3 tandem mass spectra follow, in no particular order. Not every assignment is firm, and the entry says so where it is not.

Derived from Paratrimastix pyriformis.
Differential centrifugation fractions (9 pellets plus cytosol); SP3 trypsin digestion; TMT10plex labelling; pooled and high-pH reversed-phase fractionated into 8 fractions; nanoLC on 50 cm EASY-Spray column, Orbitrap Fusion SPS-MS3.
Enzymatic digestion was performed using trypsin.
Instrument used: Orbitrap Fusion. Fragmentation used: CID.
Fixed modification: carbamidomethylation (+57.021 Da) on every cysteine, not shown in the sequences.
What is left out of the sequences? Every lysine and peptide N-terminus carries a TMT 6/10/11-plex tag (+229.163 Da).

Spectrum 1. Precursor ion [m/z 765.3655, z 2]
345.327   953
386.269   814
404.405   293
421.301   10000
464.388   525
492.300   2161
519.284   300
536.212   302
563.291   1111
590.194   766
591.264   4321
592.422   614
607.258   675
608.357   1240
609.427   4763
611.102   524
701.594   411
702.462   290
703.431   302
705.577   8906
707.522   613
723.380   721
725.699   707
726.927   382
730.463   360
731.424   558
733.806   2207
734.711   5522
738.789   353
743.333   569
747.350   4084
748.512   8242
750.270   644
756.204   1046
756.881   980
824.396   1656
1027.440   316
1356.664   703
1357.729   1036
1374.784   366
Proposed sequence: SCNDTGYQSIR
Certainty: 0.85
Specificity: one end was not made by the enzyme
Fragment annotation:
mz,ion
563.29,a3
591.26,b3
607.26,y10^2
723.38,y6
756.88,prec-NH3^2
824.40,y7
1027.44,b7

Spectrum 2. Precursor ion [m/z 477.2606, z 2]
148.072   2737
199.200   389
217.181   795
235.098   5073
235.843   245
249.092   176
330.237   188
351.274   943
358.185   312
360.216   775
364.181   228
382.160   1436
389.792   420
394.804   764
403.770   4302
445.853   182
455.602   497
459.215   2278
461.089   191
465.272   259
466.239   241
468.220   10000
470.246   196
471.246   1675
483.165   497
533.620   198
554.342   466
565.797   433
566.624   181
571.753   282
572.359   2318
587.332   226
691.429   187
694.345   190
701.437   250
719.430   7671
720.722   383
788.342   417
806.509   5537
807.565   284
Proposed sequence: GAITFSE
Certainty: 0.40
Fragment annotation:
mz,ion
235.10,y2
330.24,a2
382.16,y3
554.34,b4-H2O
572.36,b4
691.43,a5
701.44,b5-H2O
719.43,b5

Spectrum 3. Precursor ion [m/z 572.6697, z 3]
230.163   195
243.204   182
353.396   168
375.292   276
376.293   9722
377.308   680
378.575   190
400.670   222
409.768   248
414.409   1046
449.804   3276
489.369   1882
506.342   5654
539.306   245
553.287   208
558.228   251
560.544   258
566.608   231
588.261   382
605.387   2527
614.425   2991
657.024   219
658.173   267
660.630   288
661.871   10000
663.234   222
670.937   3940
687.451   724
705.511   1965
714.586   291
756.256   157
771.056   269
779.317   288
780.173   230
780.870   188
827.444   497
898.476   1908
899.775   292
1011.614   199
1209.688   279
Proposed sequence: AN(deam)TAPAAAIESIK
Certainty: 0.55
Fragment annotation:
mz,ion
409.77,y5^2
489.37,y2
687.45,y4-H2O
827.44,b7
898.48,b8